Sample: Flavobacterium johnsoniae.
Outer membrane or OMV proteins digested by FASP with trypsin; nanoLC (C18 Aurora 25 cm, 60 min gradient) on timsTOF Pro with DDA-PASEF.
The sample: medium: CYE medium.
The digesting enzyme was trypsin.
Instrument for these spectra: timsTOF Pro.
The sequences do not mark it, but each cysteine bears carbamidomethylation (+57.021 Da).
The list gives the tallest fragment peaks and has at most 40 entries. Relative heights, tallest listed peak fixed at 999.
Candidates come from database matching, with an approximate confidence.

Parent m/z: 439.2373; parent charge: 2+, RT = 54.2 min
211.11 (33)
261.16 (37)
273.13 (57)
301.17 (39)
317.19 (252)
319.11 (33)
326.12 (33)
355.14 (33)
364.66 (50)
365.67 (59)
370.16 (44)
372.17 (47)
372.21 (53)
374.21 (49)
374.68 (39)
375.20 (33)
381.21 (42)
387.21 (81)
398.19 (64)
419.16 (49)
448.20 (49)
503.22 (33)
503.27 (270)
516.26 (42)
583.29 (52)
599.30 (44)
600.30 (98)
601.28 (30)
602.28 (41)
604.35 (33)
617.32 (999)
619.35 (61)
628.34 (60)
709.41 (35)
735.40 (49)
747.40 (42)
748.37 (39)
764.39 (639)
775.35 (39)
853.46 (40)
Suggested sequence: LFNWAAR
Certainty: 99%
Chemical formula: C42H60N12O9
Precursor mass error: -0.7 ppm
Explained intensity: 60%
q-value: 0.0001
Order not shown by the fragments: A5-R7
Explained peaks:
- 617.32: y5
- 764.39: y6
- 503.27: y4
- 317.19: y3
- 448.20: internal FNW
- 261.16: b2
- 375.20: b3